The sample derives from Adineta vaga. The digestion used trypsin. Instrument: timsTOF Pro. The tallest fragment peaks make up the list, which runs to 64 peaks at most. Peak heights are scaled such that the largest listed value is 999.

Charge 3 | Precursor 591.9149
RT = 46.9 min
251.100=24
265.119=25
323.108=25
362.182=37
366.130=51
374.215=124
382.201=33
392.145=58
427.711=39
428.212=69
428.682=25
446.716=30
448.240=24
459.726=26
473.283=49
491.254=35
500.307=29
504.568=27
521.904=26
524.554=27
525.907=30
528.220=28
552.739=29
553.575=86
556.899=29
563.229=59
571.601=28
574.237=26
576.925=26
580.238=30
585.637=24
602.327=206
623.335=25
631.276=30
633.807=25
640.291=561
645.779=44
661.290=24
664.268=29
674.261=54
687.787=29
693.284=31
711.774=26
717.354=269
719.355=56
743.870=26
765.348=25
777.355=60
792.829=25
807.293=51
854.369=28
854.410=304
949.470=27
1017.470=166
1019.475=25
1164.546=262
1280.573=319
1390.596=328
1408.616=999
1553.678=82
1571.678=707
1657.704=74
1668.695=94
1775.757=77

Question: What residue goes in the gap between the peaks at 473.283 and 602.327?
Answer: Gap: 129.044 | Match: glutamate (E) | Residue mass: 129.043

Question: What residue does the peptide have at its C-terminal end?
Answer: Arginine, i.e. R.

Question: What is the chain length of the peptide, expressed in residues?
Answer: 14 residues.

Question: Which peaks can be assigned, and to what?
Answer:
* 1408.62 = y11
* 1571.68 = y12
* 640.29 = y10^2
* 1390.60 = y11-H2O
* 854.41 = y7
* 717.35 = y6
* 1164.55 = y9
* 602.33 = y5
* 1017.47 = y8
* 374.22 = y3
* 553.58 = y13^3
* 1553.68 = y12-H2O
* 428.21 = internal EVAQ
* 563.23 = internal DFYH
* 392.15 = internal EDF
* 366.13 = b3
* 473.28 = y4
* 427.71 = y7^2

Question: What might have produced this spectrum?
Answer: DSYEDFYHDEVAQR
Assignment confidence: 99%